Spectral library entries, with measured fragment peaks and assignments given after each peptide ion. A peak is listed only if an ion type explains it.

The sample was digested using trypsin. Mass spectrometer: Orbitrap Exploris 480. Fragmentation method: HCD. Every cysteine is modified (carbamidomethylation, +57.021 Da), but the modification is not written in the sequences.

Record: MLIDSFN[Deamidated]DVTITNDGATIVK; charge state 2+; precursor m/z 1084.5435
120.081 (133) "immonium F"
129.102 (61) "y1-H2O"
147.113 (114) "y1"
199.180 (47) "internal LI-CO"
203.066 (60) "internal DS"
207.113 (60) "internal SF-CO"
217.137 (1000) "a2"
227.175 (54) "internal LI"
229.118 (114) "internal ID"
235.108 (48) "internal SF"
245.132 (995) "b2"
246.181 (151) "y2"
298.140 (99) "internal IDS-H2O"
316.150 (165) "internal IDS"
332.124 (131) "internal DSF-H2O"
342.202 (109) "internal LID"
350.135 (76) "internal DSF"
358.216 (124) "b3"
359.266 (69) "y3"
378.129 (68) "internal FN[Deamidated]D"
460.318 (130) "y4"
473.243 (162) "b4"
560.274 (82) "b5"
588.371 (363) "y6"
703.400 (123) "y7"
817.440 (155) "y8"
918.489 (499) "y9"
937.404 (50) "b8"
1031.573 (210) "y10"
1132.621 (473) "y11"
1231.693 (254) "y12"
1346.715 (144) "y13"
1347.712 (152) "y13 M+1"
1443.726 (45) "y14-H2O"
1444.733 (73) "y14-H2O M+1"
1461.746 (589) "y14"
1608.814 (210) "y15"
1695.858 (161) "y16"
1793.856 (49) "y17-NH3"
1810.881 (174) "y17"
Assignment confidence: near certain, 98%

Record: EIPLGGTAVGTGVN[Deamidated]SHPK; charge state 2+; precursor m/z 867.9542
129.102 (125) "y1-H2O"
147.113 (117) "y1"
183.149 (1000) "internal IP-CO"
211.144 (372) "internal IP"
215.139 (436) "a2"
225.124 (59) "b2-H2O"
243.133 (268) "b2"
244.165 (566) "y2"
268.166 (208) "internal PLG"
287.136 (78) "internal GGTA"
322.177 (110) "b3-H2O"
325.188 (122) "internal PLGG"
340.186 (188) "b3"
381.224 (157) "y3"
426.235 (109) "internal PLGGT"
468.257 (555) "y4"
497.271 (161) "internal PLGGTA"
583.281 (462) "y5"
632.814 (61) "y14-H2O++"
641.821 (69) "y14++"
682.351 (85) "y6"
721.395 (61) "b8-H2O"
737.887 (214) "y16-H2O++"
738.379 (198) "y16-NH3++"
739.373 (228) "y7"
746.892 (891) "y16++"
840.426 (184) "y8"
879.436 (92) "y9-H2O"
897.441 (960) "y9"
996.512 (455) "y10"
1067.545 (362) "y11"
1168.593 (134) "y12"
1225.620 (260) "y13"
1282.639 (812) "y14"
1492.770 (133) "y16"
Assignment confidence: near certain, 99%